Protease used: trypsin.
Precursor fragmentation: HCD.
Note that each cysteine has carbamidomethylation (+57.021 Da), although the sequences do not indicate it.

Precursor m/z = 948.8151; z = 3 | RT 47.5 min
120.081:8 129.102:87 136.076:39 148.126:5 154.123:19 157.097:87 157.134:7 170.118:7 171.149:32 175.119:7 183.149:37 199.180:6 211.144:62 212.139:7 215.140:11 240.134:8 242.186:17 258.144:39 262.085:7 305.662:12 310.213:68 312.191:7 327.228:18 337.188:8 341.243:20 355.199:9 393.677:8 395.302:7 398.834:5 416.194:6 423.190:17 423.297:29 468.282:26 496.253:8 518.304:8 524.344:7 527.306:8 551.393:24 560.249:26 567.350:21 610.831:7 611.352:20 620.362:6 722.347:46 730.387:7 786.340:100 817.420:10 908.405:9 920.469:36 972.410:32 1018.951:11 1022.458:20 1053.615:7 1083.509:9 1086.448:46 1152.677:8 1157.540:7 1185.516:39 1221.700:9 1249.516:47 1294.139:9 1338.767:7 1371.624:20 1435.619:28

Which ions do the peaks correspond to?
120.081: F immonium; 129.102: a1; 136.076: Y immonium; 157.097: b1; 183.149: int(PL-CO); 211.144: int(PL); 240.134: b2-H2O; 242.186: int(LK); 258.144: b2; 310.213: int(PLV); 312.191: int(TPL); 337.188: b3-H2O; 355.199: b3; 393.677: y6^2; 416.194: int(PFGN); 423.190: y3; 423.297: int(PLVL); 468.282: b4; 496.253: y4-CH4SO; 551.393: int(PLVLK); 560.249: y4; 567.350: b5; 722.347: y6-CH4SO; 786.340: y6; 908.405: y8-CH4SO; 972.410: y8; 1018.951: y18^2; 1022.458: y9-CH4SO; 1086.448: y9; 1185.516: y10-CH4SO; 1249.516: y10; 1294.139: y23^2; 1371.624: y12-CH4SO; 1435.619: y12

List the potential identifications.
  [+43.0058]-LTPLVLKPFGNSVSVYNGEPEHM[+15.9949]EK [0.85]

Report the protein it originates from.
Delta(14)-sterol reductase LBR (Lbr, Q3U9G9), residues 127 to 151.

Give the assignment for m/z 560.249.
m/z 560.249, ion y4, the last 4 residues (HMEK), charge 1+.